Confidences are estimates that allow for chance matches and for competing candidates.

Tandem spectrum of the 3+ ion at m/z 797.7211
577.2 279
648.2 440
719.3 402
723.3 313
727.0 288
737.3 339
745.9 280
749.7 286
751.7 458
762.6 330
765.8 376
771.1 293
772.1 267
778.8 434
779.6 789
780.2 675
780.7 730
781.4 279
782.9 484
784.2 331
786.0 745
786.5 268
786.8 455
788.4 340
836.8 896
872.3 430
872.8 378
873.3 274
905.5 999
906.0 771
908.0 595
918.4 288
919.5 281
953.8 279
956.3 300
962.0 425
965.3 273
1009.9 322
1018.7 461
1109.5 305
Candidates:
  KISDGDLQDVLM(+15.99)AAQAAADSAER | 0.90
PTMs: oxidation on M12
Elemental formula: C97H163N29O39S
Mass error: +1.3 ppm
Intensity explained: 23%
Measured neutral mass: 2390.141 Da
Residues the ladder does not order: K1-A14, Q15-A16, D19-E22
Peak annotations: y5 577.2 | y6 648.2 | y7 719.3 | b14++ 737.3 | b16++ 836.8 | b17++ 872.3 | b18++ 908.0 | y9 918.4 | b22++ 1109.5

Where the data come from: Taxon: Arabidopsis thaliana. Seedlings grown 12 days on Cu-sufficient or Cu-deficient plates; TST-AGO1 complexes purified on Strep-Tactin XT; short SDS-PAGE, in-gel trypsin digestion, C18 desalting; nanoLC C18 60 min gradient, Orbitrap Fusion positive DDA Top50 with CID ion-trap MS/MS. Peptides were generated by digestion with trypsin. Spectra from Orbitrap Fusion, fragmentation method CID. The fragment scans are low resolution (about ±0.5 m/z).